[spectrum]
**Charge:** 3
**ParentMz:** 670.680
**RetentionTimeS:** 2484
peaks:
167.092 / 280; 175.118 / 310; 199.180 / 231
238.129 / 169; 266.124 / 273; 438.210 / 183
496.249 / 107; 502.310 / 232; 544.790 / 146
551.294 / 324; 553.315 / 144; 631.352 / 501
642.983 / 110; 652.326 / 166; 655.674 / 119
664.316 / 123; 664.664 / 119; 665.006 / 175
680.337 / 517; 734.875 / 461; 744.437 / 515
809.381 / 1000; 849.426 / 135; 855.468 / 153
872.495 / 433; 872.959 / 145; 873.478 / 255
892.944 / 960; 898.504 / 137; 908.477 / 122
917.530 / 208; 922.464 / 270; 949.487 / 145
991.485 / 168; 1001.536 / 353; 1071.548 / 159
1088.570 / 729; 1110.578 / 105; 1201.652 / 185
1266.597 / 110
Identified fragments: 167.092: a1, 175.118: y1, 238.129: a2, 266.124: b2, 438.210: b4, 496.249: b9-H2O++, 502.310: y4, 544.790: y9++, 551.294: b5, 631.352: y5, 665.006: precursor-NH3+++, 680.337: b6, 744.437: y6, 809.381: b7, 855.468: y7-NH3, 872.495: y7, 872.959: y15++, 908.477: y16++, 922.464: b8, 991.485: b9-H2O, 1001.536: y8, 1071.548: y9-NH3, 1088.570: y9, 1201.652: y10, 1266.597: b11
Top hit: H[+57.0215]ATALEELSEQLEQAKR
Est. probability: 0.80
Other candidates: [+57.0215]-HATALEELSEQLEQAKR, probability 0.05
Species: Homo sapiens
Neutral mass: 2009.018 Da

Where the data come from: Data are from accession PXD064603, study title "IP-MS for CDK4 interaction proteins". The sample is from Homo sapiens. Sample conditions: strain: HEK-293T; material: cells; genotype: Flag empty vector; treatment: anti-Flag immunoprecipitation; time: 48 h after transfection; extract: Flag M2-agarose pull-down, SDS-PAGE. Proteins were cut into peptides with trypsin. Peptides were fragmented with HCD and the spectra were recorded on Orbitrap Fusion Lumos.